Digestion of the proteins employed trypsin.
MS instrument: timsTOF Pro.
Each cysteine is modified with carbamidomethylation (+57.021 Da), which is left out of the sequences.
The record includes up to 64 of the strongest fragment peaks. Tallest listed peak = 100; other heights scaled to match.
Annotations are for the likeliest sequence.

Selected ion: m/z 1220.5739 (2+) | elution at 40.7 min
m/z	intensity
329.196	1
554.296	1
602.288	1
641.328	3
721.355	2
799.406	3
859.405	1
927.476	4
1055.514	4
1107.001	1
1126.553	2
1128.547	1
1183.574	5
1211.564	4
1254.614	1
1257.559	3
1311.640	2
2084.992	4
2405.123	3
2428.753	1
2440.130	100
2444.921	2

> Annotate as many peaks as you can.
precursor = 2440.13 | y15 = 1183.57 | precursor-H2O^2 = 1211.56 | y11 = 927.48 | y24 = 2084.99 | y13 = 1055.51 | y7 = 641.33 | b12 = 1257.56 | y9 = 799.41 | y14 = 1126.55 | y17 = 1311.64 | b6 = 721.36 | y3 = 329.20 | y6 = 554.30 | b5-H2O = 602.29 | y25^2 = 1107.00 | y16 = 1254.61

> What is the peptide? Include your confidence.
VQQTYTSSFSGAGAGAGAGTSGPAGPR
Conf.: near certain

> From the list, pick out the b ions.
b6 and b12.

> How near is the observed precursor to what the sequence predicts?
Referenced to the computed m/z of 1220.5780, the error is -3.4 ppm.